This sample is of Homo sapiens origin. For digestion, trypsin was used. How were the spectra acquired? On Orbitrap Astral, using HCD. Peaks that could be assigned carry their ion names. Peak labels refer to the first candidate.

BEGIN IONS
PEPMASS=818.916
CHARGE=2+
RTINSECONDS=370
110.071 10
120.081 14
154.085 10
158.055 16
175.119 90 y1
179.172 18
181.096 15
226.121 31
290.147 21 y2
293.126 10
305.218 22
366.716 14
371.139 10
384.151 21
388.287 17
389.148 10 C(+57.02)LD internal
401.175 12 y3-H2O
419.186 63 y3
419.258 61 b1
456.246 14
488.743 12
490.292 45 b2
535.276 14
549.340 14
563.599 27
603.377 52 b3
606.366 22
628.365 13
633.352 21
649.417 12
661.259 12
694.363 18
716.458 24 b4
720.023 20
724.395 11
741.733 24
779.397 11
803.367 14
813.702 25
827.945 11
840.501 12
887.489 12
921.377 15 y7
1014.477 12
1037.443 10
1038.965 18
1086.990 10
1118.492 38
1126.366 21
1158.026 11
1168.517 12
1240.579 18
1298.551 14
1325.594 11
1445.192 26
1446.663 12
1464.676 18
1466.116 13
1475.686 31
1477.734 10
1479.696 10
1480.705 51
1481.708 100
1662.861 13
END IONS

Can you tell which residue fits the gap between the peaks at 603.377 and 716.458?
The gap is 113.081, which matches leucine or isoleucine (L/I), residue mass 113.084.

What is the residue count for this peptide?
It contains 11 residues.

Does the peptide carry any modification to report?
Yes. Modification list: a TMTpro tag on the N-terminus and carbamidomethylation on C6.

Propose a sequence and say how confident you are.
(+304.21)-NAIINC(+57.02)LDEDR
Probability correct: 99%
Other contenders: nothing close